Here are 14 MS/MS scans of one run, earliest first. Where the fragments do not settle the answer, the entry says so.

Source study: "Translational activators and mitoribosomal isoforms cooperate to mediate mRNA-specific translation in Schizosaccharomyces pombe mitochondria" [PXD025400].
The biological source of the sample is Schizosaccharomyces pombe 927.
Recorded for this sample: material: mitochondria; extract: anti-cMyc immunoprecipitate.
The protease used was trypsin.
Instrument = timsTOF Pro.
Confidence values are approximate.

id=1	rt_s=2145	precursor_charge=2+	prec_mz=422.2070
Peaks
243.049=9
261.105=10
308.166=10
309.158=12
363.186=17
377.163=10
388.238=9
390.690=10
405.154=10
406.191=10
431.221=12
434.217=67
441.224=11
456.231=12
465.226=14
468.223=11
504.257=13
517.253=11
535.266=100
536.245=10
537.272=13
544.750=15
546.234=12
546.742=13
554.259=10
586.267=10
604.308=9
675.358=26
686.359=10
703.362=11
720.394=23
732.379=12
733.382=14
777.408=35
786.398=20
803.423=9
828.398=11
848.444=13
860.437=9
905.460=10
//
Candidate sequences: no reliable match

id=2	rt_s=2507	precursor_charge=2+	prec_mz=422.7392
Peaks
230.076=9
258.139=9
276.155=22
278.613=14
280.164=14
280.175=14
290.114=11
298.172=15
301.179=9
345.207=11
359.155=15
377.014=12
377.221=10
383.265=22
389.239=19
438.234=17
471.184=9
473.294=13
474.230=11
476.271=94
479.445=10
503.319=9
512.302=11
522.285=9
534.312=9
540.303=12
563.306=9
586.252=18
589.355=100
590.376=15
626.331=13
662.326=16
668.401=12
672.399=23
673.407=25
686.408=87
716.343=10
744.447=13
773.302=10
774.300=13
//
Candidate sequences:
  GTPISIEK (95%)
Error: -7.5 ppm | Matched intensity: 47%
Peak annotations:
- 276.155: y2+
- 389.239: y3+
- 438.234: b5-H2O+
- 476.271: y4+
- 540.303: int PISIE
- 589.355: y5+
- 668.401: y6-H2O+
- 686.408: y6+

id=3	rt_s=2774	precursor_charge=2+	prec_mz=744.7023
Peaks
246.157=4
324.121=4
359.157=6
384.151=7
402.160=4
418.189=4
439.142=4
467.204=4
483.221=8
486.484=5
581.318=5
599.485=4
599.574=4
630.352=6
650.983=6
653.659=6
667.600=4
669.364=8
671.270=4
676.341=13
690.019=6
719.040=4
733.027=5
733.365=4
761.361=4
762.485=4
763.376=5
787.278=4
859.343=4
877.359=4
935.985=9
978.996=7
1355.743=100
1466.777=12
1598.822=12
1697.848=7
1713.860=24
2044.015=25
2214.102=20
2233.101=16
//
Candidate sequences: no confident match

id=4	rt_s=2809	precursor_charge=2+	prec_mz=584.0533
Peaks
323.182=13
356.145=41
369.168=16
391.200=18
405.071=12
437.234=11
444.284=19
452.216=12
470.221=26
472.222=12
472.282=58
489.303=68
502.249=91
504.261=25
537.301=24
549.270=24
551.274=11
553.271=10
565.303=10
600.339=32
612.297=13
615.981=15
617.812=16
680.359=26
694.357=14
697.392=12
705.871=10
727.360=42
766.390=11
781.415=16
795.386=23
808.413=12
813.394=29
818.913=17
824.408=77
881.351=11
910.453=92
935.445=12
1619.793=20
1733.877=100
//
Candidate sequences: unidentified

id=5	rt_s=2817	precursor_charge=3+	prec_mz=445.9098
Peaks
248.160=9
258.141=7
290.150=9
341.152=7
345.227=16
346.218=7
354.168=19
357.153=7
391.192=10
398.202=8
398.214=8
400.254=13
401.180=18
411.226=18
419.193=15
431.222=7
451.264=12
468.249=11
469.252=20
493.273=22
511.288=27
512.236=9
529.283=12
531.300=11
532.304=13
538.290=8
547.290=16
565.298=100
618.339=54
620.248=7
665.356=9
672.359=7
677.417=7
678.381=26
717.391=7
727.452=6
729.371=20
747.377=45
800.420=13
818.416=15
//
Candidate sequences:
  ELEGTKLPGYTK (98%)
Error: -0.5 ppm | Matched intensity: 37%
Peak annotations:
- 248.160: y2+
- 354.168: b3-H2O+
- 400.254: int GTKL
- 411.226: y3+
- 419.193: int PGYT
- 468.249: y4+
- 512.236: b5-H2O+
- 538.290: y10-H2O++
- 547.290: y10++
- 565.298: y5+
- 678.381: y6+

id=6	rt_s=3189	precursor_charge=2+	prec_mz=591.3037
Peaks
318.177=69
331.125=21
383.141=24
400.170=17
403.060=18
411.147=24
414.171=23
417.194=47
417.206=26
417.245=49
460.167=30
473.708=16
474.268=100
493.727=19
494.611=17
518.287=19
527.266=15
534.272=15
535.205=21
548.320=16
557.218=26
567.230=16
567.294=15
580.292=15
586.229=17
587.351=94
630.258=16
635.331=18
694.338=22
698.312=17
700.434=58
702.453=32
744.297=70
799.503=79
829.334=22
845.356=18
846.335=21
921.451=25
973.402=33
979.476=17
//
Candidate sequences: not identified

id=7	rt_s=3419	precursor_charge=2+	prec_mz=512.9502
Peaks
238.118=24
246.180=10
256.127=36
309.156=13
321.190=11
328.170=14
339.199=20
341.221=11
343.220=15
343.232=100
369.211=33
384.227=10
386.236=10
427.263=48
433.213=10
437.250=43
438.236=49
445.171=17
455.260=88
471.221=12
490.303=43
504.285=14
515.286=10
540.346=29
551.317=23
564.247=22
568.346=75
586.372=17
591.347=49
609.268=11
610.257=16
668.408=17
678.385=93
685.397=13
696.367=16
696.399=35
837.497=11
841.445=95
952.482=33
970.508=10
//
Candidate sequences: unidentified

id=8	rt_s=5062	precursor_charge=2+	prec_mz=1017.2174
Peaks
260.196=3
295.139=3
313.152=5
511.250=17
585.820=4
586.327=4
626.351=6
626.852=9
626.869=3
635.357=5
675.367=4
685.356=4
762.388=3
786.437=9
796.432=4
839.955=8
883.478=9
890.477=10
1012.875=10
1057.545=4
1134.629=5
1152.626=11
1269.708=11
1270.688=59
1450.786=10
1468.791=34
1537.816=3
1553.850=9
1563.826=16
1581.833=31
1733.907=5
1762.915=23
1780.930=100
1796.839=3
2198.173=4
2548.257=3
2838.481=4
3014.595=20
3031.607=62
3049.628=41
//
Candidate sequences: not identified

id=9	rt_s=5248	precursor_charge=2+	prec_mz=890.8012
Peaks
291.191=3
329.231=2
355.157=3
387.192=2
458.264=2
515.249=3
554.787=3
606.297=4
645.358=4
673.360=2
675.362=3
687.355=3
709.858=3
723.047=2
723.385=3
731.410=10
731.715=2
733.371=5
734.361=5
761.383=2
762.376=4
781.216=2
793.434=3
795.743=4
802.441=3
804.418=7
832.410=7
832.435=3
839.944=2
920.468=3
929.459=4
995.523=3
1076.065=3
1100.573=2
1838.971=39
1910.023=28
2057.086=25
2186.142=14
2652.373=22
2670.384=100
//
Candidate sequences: no peptide assigned

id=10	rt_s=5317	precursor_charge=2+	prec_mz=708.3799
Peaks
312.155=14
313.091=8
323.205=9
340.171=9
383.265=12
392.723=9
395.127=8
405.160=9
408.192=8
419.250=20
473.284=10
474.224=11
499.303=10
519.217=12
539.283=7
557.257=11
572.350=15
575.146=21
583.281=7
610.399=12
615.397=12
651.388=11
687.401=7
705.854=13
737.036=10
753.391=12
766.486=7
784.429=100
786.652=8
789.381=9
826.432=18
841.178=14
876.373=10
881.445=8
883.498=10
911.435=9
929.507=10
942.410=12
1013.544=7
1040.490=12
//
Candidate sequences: unidentified

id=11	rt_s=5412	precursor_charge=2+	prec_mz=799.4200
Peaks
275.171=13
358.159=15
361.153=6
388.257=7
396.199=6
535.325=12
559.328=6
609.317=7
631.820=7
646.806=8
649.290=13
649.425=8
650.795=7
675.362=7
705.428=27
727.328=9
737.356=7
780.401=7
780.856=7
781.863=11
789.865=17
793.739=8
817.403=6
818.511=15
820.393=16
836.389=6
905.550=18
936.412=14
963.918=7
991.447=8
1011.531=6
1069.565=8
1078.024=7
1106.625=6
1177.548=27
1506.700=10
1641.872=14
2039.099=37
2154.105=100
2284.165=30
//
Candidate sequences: none found

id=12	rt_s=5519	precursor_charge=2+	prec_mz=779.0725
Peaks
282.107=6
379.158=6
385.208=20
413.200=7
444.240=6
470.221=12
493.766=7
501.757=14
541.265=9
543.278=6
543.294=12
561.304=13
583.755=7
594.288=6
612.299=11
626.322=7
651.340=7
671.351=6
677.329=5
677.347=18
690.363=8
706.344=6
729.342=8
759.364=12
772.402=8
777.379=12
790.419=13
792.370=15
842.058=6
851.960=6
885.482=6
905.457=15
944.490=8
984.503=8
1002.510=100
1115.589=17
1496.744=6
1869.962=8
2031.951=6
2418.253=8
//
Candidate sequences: not identified

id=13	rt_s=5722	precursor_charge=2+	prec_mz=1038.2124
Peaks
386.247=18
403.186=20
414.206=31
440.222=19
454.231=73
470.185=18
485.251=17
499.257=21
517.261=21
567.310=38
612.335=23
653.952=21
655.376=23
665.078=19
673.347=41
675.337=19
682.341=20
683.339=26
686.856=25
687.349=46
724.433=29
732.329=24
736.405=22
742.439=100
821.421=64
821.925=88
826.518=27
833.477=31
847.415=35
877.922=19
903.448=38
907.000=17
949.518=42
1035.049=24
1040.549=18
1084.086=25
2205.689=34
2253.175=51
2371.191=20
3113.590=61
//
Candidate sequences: no peptide assigned

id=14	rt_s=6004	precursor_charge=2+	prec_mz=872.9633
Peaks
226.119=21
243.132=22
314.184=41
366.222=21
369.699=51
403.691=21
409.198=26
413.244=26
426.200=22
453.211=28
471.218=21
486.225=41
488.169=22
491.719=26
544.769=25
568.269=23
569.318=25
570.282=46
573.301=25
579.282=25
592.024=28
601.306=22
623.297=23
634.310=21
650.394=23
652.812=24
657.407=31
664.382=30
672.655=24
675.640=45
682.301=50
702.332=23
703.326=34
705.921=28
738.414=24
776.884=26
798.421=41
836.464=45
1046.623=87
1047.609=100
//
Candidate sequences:
  AANVDVEPIWATIFAK (35%)
  something unlisted (65%)
Peak annotations:
- 453.211: b5-H2O+
- 471.218: b5+
- 570.282: b6+
- 650.394: y6+
- 682.301: b7-NH3+
- 836.464: y7+
- 1046.623: y9+